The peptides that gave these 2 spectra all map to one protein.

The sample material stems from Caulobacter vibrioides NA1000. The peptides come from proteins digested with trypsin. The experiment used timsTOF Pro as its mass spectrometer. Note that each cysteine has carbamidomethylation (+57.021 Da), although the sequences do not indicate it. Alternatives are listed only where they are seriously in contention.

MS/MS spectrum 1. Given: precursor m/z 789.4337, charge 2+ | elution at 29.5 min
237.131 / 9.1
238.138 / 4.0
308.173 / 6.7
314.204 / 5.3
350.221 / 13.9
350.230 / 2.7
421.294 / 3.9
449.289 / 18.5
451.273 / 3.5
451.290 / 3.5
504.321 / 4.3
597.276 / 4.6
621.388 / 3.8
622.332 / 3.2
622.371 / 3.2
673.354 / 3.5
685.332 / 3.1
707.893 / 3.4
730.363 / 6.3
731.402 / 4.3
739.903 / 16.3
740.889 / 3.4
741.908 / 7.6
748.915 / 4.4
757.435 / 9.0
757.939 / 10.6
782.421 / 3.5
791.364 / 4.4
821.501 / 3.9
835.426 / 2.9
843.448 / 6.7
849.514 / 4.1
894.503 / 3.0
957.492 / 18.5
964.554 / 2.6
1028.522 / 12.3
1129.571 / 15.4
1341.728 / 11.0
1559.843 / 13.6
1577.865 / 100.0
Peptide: VHLVTANLGTM[Oxidation]LHR
Estimated probability: 99%
Fragment matches: 673.354 is y5, 730.363 is y6, 843.448 is y7, 957.492 is y8, 1028.522 is y9, 1129.571 is y10, 1341.728 is y12, 739.903 is y13²⁺, 237.131 is b2, 350.221 is b3, 449.289 is b4, 707.893 is y13-CH4SO²⁺, 421.294 is a4, 757.435 is precursor-CH4SO²⁺, 1577.865 is precursor, 757.939 is precursor-CH4SO²⁺ isotope

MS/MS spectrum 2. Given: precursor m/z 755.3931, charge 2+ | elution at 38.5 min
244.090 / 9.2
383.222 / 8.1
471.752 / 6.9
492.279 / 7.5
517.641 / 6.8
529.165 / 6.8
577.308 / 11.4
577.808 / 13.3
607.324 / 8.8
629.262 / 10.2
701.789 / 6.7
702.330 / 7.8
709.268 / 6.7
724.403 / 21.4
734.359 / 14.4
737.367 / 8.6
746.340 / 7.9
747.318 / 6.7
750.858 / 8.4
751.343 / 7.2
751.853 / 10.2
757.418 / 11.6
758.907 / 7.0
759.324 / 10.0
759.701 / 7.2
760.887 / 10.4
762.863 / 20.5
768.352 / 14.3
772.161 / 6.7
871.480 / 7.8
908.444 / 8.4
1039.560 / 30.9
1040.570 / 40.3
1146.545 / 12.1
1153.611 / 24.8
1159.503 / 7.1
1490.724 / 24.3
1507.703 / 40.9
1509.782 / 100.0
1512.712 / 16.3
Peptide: DQINPAFLLDHAR
Estimated probability: 99%
Fragment matches: 383.222 is y3, 724.403 is y6, 871.480 is y7, 471.752 is y8²⁺, 1039.560 is y9, 1153.611 is y10, 577.308 is y10²⁺, 244.090 is b2, 768.352 is b7-H2O, 1509.782 is precursor, 577.808 is y10²⁺ isotope, 1040.570 is y9 isotope

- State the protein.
  N-succinylarginine dihydrolase 1 (astB1, Q9AAL4).

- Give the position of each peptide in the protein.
  VHLVTANLGTMLHR (124-137), DQINPAFLLDHAR (368-380).

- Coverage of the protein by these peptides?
  27/426 residues (6%).